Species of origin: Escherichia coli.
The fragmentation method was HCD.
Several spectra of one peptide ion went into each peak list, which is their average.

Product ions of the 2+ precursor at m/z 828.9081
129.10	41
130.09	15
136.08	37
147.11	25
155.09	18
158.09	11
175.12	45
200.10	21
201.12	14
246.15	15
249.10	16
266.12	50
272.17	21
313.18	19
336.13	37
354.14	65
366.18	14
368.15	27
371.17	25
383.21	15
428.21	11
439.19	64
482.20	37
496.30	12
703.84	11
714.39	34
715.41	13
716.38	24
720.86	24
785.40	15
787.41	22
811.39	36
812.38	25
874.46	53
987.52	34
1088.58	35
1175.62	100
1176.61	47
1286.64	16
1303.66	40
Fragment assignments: 175.12 = y1, 246.15 = y2, 383.21 = y3, 496.30 = y4, 716.38 = y6, 787.41 = y7, 874.46 = y8, 987.52 = y9, 1088.58 = y10, 1175.62 = y11, 1303.66 = y12, 720.86 = y13²⁺, 785.40 = y14²⁺, 354.14 = b3, 482.20 = b4, 158.09 = y1-NH3, 366.18 = y3-NH3, 1286.64 = y12-NH3, 336.13 = b3-H2O, 201.12 = int. LS, 266.12 = int. HQ, 136.08 = imm(Y), 1176.61 = y11 M+1
Possible sequences: {"SEHQSTLSAGYLHAR": "99%"}
Elemental formula: C70H109N23O24
Theoretical neutral mass: 1655.8016 Da
Intensity explained: 64%
Bonds covered: 13 of 14
Residues whose order the peaks leave open: G10-Y11